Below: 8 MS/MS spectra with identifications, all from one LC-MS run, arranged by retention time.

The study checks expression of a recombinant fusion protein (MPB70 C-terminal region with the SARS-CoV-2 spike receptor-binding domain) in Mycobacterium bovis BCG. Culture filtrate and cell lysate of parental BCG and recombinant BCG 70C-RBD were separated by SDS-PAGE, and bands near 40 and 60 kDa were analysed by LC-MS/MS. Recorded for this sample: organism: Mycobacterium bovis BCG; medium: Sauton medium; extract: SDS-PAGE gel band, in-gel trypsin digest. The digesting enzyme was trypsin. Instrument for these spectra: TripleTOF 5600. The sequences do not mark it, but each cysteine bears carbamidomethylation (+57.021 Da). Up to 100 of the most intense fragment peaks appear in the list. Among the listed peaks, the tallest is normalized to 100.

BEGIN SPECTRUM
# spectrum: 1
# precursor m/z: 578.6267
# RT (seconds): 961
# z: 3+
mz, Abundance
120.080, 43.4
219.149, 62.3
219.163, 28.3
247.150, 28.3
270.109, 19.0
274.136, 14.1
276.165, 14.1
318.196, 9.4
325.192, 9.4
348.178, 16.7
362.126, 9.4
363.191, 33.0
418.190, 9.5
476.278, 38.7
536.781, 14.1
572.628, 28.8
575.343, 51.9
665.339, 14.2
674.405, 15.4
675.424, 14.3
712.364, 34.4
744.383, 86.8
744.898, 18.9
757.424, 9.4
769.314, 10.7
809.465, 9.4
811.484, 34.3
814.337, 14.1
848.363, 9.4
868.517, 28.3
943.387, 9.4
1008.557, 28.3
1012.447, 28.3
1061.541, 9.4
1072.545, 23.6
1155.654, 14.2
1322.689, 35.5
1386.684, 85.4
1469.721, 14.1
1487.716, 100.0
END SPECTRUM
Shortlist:
* FVTGEQGM(+15.99)GHVVLSTR (0.99)
Explained peaks:
| m/z | ion |
|---|---|
| 120.080 | imm(F) |
| 219.149 | a2 |
| 276.165 | y2 |
| 476.278 | y4 |
| 536.781 | y10(2+) |
| 572.628 | prec-18(3+) |
| 575.343 | y5 |
| 665.339 | y12(2+) |
| 811.484 | y7 |
| 848.363 | b8-18 |
| 868.517 | y8 |
| 1008.557 | y10-64 |
| 1072.545 | y10 |
| 1386.684 | y13 |
| 1469.721 | y14-18 |
| 1487.716 | y14 |

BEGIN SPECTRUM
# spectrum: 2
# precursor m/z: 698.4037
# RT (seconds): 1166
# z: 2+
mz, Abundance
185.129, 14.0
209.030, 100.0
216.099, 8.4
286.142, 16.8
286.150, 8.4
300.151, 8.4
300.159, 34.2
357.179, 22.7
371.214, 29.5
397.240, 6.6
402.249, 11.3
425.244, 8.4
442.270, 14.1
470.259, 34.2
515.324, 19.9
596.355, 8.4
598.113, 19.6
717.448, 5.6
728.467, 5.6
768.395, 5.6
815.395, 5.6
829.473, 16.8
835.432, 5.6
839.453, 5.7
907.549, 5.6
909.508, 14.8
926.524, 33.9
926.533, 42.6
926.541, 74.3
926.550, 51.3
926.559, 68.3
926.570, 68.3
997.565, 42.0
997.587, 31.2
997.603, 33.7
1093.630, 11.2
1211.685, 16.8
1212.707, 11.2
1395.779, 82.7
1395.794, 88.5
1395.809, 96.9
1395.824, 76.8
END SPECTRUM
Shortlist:
* IADVAPTNVIVQR (0.99)
Explained peaks:
| m/z | ion |
|---|---|
| 185.129 | b2 |
| 286.142 | int. ADV |
| 286.150 | y2-17 |
| 300.159 | b3 |
| 357.179 | int. ADVA |
| 402.249 | y3 |
| 442.270 | a5 |
| 470.259 | b5 |
| 515.324 | y4 |
| 829.473 | y7 |
| 909.508 | y8-17 |
| 926.541 | y8 |
| 997.587 | y9 |
| 1093.630 | b11 |
| 1211.685 | y11 |
| 1395.809 | prec |

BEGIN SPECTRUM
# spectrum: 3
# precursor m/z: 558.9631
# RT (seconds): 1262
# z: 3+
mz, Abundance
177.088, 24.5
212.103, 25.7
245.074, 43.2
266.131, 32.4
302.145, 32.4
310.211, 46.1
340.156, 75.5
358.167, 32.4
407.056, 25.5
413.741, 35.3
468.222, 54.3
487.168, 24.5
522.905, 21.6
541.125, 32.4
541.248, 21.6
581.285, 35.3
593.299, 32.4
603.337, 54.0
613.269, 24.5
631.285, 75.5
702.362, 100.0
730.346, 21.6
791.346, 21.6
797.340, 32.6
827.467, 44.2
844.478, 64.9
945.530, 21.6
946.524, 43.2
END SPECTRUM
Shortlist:
* TTHQYVTQIDELVK (0.90)
Explained peaks:
| m/z | ion |
|---|---|
| 413.741 | y7-18(2+) |
| 468.222 | b4 |
| 603.337 | y5 |
| 613.269 | b5-18 |
| 631.285 | b5 |
| 702.362 | a6 |
| 730.346 | b6 |
| 844.478 | y7 |
| 945.530 | y8 |

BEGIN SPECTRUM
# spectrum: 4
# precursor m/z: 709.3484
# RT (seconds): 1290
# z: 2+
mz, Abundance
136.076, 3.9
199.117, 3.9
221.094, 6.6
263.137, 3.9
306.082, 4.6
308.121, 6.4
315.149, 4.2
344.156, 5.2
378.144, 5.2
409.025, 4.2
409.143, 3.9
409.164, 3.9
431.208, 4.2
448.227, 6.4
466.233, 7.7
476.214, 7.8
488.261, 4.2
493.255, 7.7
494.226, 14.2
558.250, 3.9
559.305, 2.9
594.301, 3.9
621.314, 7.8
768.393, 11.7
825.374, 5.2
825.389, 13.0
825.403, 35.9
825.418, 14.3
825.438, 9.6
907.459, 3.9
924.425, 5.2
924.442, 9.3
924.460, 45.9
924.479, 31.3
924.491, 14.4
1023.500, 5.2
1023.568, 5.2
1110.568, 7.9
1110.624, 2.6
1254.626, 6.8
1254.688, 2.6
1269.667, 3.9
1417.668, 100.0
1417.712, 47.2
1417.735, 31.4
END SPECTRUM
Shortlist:
* YGSSVVGFQNGFR (0.99)
Explained peaks:
| m/z | ion |
|---|---|
| 136.076 | imm(Y) |
| 221.094 | b2 |
| 308.121 | b3 |
| 466.233 | a5 |
| 476.214 | b5-18 |
| 493.255 | y4 |
| 494.226 | b5 |
| 621.314 | y5 |
| 768.393 | y6 |
| 825.403 | y7 |
| 907.459 | y8-17 |
| 924.460 | y8 |
| 1110.568 | y10 |
| 1254.626 | y12 |

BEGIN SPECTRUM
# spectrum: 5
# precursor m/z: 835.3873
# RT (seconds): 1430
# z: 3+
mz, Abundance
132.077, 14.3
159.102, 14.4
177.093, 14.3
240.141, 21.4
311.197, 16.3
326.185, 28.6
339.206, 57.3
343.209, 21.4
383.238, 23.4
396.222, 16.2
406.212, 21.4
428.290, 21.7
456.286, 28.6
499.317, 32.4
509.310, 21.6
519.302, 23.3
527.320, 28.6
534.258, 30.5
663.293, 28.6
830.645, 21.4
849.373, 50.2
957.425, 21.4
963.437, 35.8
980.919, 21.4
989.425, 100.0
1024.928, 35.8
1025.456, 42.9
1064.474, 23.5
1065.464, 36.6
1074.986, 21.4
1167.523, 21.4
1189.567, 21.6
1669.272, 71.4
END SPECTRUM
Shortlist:
* GISVVAPAGGAYSM(+15.99)YTNWEQDGSK (0.90)
Explained peaks:
| m/z | ion |
|---|---|
| 339.206 | b4-18 |
| 428.290 | a5 |
| 456.286 | b5 |
| 509.310 | b6-18 |
| 527.320 | b6 |
| 534.258 | y5 |
| 663.293 | y6 |
| 849.373 | y7 |
| 957.425 | y18-64(2+) |
| 980.919 | y18-17(2+) |
| 989.425 | y18(2+) |
| 1024.928 | y19(2+) |
| 1064.474 | y9 |
| 1065.464 | y20-18(2+) |
| 1167.523 | y22(2+) |

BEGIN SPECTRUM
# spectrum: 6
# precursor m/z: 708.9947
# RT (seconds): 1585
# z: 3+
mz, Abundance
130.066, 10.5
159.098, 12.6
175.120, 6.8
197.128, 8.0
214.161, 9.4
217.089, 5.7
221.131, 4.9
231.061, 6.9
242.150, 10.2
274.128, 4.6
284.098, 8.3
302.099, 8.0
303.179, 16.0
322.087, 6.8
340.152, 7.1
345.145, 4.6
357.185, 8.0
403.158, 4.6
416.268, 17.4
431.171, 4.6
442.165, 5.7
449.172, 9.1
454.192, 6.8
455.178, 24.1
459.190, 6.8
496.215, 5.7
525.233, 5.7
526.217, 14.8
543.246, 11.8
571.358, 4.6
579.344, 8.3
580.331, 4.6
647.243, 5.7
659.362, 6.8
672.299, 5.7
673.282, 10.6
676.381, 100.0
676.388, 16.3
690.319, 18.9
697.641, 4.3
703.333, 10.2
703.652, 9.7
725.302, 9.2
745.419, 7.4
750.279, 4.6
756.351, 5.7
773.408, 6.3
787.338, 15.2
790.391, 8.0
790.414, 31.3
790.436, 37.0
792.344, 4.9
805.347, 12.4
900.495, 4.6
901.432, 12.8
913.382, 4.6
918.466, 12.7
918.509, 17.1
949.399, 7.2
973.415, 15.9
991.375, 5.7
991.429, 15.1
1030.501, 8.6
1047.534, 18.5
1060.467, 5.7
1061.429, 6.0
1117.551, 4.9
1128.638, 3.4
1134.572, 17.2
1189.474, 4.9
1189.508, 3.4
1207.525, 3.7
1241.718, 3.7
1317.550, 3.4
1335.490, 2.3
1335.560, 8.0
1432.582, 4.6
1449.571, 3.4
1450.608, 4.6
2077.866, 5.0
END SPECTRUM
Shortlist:
* QIDDAFDWSEQNPYLQR (0.99)
Explained peaks:
| m/z | ion |
|---|---|
| 175.120 | y1 |
| 214.161 | a2 |
| 231.061 | int. DD |
| 242.150 | b2 |
| 302.099 | int. DDA |
| 303.179 | y2 |
| 340.152 | b3-17 |
| 345.145 | int. SEQ |
| 357.185 | b3 |
| 416.268 | y3 |
| 449.172 | int. DDAF |
| 454.192 | b4-18 |
| 455.178 | b4-17 |
| 459.190 | int. SEQN |
| 525.233 | b5-18 |
| 526.217 | b5-17 |
| 543.246 | b5 |
| 659.362 | y5-17 |
| 672.299 | b6-18 |
| 673.282 | b6-17 |
| 676.381 | y5 |
| 690.319 | b6 |
| 703.333 | prec-17(3+) |
| 773.408 | y6-17 |
| 787.338 | b7-18 |
| 790.414 | y6 |
| 805.347 | b7 |
| 918.466 | y7 |
| 973.415 | b8-18 |
| 991.429 | b8 |
| 1030.501 | y8-17 |
| 1047.534 | y8 |
| 1060.467 | b9-18 |
| 1061.429 | b9-17 |
| 1117.551 | y9-17 |
| 1134.572 | y9 |
| 1189.474 | b10-18 |
| 1317.550 | b11-18 |
| 1335.560 | b11 |
| 1432.582 | b12-17 |
| 1449.571 | b12 |

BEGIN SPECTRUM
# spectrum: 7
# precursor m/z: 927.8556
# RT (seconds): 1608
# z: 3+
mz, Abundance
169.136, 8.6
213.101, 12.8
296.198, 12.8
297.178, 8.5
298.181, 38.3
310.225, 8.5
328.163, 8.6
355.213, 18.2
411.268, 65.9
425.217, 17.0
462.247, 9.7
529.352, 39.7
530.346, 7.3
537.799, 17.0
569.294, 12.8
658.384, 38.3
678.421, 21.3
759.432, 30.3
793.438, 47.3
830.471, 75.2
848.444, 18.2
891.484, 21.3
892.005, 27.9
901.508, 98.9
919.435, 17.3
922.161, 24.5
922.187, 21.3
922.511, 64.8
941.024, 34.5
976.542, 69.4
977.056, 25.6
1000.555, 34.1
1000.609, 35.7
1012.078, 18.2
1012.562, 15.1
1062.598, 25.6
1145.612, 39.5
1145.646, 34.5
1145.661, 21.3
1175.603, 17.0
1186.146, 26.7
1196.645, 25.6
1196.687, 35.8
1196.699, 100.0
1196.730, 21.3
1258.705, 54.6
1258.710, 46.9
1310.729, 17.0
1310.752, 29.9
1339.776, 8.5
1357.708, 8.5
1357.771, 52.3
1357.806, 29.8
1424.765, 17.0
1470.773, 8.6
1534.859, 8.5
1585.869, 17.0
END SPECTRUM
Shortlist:
* TPVIPVASPDPALVNNPVVAATEPSVVK (0.90)
Explained peaks:
| m/z | ion |
|---|---|
| 296.198 | int. PVV |
| 298.181 | b3 |
| 328.163 | int. VNN |
| 411.268 | b4 |
| 425.217 | int. VNNP |
| 658.384 | y6 |
| 678.421 | b7 |
| 759.432 | y7 |
| 830.471 | y8 |
| 901.508 | y9 |
| 922.187 | prec-17(3+) |
| 1000.555 | y10 |
| 1145.612 | b12 |
| 1186.146 | y24(2+) |
| 1196.687 | y12 |
| 1258.705 | b13 |
| 1310.729 | y13 |
| 1339.776 | b14-18 |
| 1357.771 | b14 |
| 1424.765 | y14 |
| 1585.869 | b16 |

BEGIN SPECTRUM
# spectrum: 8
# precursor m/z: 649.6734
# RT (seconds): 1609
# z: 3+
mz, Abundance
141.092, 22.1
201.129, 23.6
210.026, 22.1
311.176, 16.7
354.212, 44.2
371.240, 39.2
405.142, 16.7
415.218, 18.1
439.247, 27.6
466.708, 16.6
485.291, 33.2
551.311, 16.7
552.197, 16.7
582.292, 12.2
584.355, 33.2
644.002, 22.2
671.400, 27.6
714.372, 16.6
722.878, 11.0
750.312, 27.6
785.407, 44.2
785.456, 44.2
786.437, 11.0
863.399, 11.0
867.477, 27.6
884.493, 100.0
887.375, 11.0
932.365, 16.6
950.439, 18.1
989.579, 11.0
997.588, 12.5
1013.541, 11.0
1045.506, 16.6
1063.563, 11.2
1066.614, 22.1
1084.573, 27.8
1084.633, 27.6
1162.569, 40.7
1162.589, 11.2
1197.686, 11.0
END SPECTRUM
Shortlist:
* M(+15.99)AADFPTISLVNSVNPVR (0.99)
Explained peaks:
| m/z | ion |
|---|---|
| 354.212 | y3-17 |
| 371.240 | y3 |
| 405.142 | b4 |
| 485.291 | y4 |
| 584.355 | y5 |
| 644.002 | prec-17(3+) |
| 750.312 | b7 |
| 863.399 | b8 |
| 867.477 | y8-17 |
| 884.493 | y8 |
| 950.439 | b9 |
| 997.588 | y9 |
| 1045.506 | b10-18 |
| 1066.614 | y10-18 |
| 1162.589 | b11 |
| 1197.686 | y11 |